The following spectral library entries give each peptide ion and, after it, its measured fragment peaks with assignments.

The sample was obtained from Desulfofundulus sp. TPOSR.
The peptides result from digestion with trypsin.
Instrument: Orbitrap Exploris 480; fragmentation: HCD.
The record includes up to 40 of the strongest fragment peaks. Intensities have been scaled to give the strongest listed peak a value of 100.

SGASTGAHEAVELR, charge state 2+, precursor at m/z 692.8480
{1197.679, 12%}
{1169.592, 8%} y11
{1097.493, 12%} b12
{1082.565, 17%} y10
{981.515, 39%} y9
{968.442, 7%} b11
{924.494, 14%} y8
{869.378, 5%} b10
{853.456, 37%} y7
{798.340, 8%} b9
{767.458, 5%}
{716.396, 25%} y6
{683.842, 21%} parent-H2O++
{674.838, 9%}
{669.295, 8%} b8
{649.331, 6%} y13++
{620.821, 11%} y12++
{599.343, 100%}
{590.840, 7%}
{590.337, 6%}
{587.353, 17%} y5
{585.302, 26%} y11++
{583.822, 8%}
{567.289, 8%}
{541.785, 18%} y10++
{535.300, 6%}
{526.289, 9%}
{516.316, 7%} y4
{491.261, 11%} y9++
{427.232, 11%} y7++
{417.246, 8%} y3
{303.131, 5%} b4
{288.204, 26%} y2
{285.121, 5%} b4-H2O
{216.099, 13%} b3
{187.108, 5%}
{175.120, 9%} y1
{171.077, 7%}
{159.113, 18%}
{145.061, 9%} b2
Match confidence: high

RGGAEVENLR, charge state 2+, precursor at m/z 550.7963
{1041.538, 9%}
{944.482, 31%} y9
{927.466, 11%}
{926.476, 21%} b9
{898.475, 19%} a9
{887.459, 6%} y8
{813.387, 20%} b8
{796.363, 5%} b8-NH3
{769.435, 12%}
{699.343, 21%} b7
{670.363, 15%}
{630.360, 10%} y5
{570.301, 9%} b6
{542.283, 100%} parent-NH3++
{541.794, 13%} parent-H2O++
{541.321, 7%}
{533.773, 5%}
{533.284, 5%}
{529.784, 7%}
{522.285, 4%}
{521.273, 8%}
{493.773, 3%}
{471.232, 13%} b5
{454.207, 3%} b5-NH3
{402.245, 12%} y3
{393.734, 13%}
{385.220, 4%} y3-NH3
{315.131, 11%} GGAE internal
{287.138, 3%}
{279.678, 4%}
{271.178, 4%} y2-NH3
{201.088, 4%} AE internal
{186.087, 8%} GGA internal
{175.119, 43%} y1
{158.093, 5%} y1-NH3
{157.109, 8%} y1-H2O
{141.066, 6%}
{129.103, 12%}
{112.087, 9%} imm R-NH3
{102.055, 8%} imm E
Match confidence: high

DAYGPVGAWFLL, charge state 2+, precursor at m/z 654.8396
{1064.491, 29%} b10
{1046.478, 9%} b10-H2O
{917.418, 35%} b9
{899.416, 9%} b9-H2O
{878.424, 14%}
{731.341, 49%} b8
{715.363, 14%}
{713.332, 13%} b8-H2O
{703.348, 9%} a8
{687.360, 7%}
{660.303, 10%} b7
{658.338, 14%} PVGAWF internal
{603.281, 8%} b6
{575.298, 13%}
{568.289, 14%}
{547.307, 8%}
{545.271, 11%}
{511.274, 7%}
{462.214, 15%} GAWF internal
{407.160, 11%} b4
{389.219, 8%}
{382.212, 11%}
{350.137, 10%} b3
{334.156, 11%} WF internal
{325.190, 11%} PVGA internal
{320.125, 8%}
{315.146, 15%} GAW internal
{306.162, 9%} WF-CO internal
{261.162, 15%} FL internal
{254.150, 9%} GPV internal
{245.187, 55%} y2
{233.165, 22%} FL-CO internal
{187.072, 14%} b2
{169.136, 7%}
{159.093, 29%} imm W
{159.077, 19%} a2
{136.076, 86%} imm Y
{132.102, 48%} y1
{130.066, 15%}
{120.081, 100%} imm F
Match confidence: high